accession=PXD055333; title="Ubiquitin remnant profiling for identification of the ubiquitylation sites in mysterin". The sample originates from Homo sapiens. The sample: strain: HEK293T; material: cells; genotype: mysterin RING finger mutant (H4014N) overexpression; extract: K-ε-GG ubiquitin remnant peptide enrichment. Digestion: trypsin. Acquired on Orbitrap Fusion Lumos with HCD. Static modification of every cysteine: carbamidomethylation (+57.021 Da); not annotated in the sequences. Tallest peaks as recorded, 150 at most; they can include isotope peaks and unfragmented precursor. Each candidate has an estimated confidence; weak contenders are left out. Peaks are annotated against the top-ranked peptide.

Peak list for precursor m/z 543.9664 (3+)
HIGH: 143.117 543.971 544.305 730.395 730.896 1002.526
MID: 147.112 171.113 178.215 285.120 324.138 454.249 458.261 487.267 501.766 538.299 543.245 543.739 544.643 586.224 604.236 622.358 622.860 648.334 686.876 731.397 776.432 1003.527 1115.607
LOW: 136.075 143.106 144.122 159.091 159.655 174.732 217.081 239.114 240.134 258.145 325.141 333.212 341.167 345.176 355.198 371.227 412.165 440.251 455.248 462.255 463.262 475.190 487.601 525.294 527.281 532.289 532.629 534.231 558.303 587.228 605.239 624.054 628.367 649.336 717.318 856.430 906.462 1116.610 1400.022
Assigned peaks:
y(1) +K 147.112
y(3) +SV 333.212
y(4) +E 462.255
y(5) +W 648.334
y(6) +K 776.432
y(8) +PE 1002.526
y(8)²⁺ 501.766
y(9) +L 1115.607
y(9)²⁺ 558.303
y(10)²⁺ +K 622.358
y(11)²⁺ +E 686.876
y(12)²⁺ +S 730.395
y(12)³⁺ 487.267
b(2) +GL 171.113
b(3) +S 258.145
b(6) +EKL 628.367
b(3)-H2O 240.134
a(2) 143.117
SE internal 217.081
SEK internal 345.176
PEK internal 355.198
EKL internal 371.227
LSEK internal 458.261
W immonium 159.091
a(2) 13C 144.122
y(4) 13C 463.262
y(12)³⁺ 13C 487.601
y(10)²⁺ 13C 622.860
y(5) 13C 649.336
y(12)²⁺ 13C 730.896
y(12)²⁺ 13C2 731.397
y(8) 13C 1003.527
y(9) 13C 1116.610
Plausible peptides:
- GLSEKLPEKWESVK | 99%
Elemental formula: C74H120N18O23; Calculated monoisotopic mass: 1628.8774 Da; Intensity explained: 60%; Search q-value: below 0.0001; Taxon: Homo sapiens; Observed mass: 1628.877 Da; Order taken from the database: G1-L2, P7-E8, S12-V13